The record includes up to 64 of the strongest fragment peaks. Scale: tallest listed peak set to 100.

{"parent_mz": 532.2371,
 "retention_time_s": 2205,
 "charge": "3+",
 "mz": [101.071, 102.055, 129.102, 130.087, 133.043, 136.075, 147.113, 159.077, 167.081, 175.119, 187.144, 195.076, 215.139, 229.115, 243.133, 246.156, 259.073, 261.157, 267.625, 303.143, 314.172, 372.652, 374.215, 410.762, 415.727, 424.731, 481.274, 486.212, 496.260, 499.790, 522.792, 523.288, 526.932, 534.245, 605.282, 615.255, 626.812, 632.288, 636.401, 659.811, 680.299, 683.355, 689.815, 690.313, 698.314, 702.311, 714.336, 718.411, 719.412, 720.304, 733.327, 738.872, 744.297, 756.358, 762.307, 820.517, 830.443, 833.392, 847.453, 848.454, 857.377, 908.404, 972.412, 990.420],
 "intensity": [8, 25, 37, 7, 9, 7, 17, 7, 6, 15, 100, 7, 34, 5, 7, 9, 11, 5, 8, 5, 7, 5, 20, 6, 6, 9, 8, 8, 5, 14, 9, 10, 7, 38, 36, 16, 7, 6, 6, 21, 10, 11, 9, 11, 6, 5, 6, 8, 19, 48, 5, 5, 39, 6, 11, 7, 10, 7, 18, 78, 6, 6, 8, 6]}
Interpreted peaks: 175.119 is y1 | 246.156 is y2 | 374.215 is y3 | 534.245 is y4 | 267.625 is y4++ | 605.282 is y5 | 303.143 is y5++ | 720.304 is y6 | 833.392 is y7 | 659.811 is y11++ | 733.327 is y12++ | 762.307 is b6 | 990.420 is b8 | 259.073 is b2-H2O | 486.212 is b4-H2O | 615.255 is b5-H2O | 698.314 is b6-CH4SO | 744.297 is b6-H2O | 372.652 is b6-H2O++ | 857.377 is b7-H2O | 972.412 is b8-H2O | 102.055 is a1 | 101.071 is imm(Q) | 133.043 is imm(C(cam))
Likeliest peptide: EM(+15.99)AREELDAC(+57.02)QAR (prob. 99%)
Precursor error: +1.2 ppm
Intensity explained: 40%
Cleavages seen: 9 of 12
Protein match: Peptide chain release factor 1 (prfA, A0A412XTP8)
Taxon: Bacteroides intestinalis
Observed mass: 1593.689 Da

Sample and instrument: The proteins underwent trypsin digestion. Spectra were acquired by HCD fragmentation; the instrument was Orbitrap Exploris 480.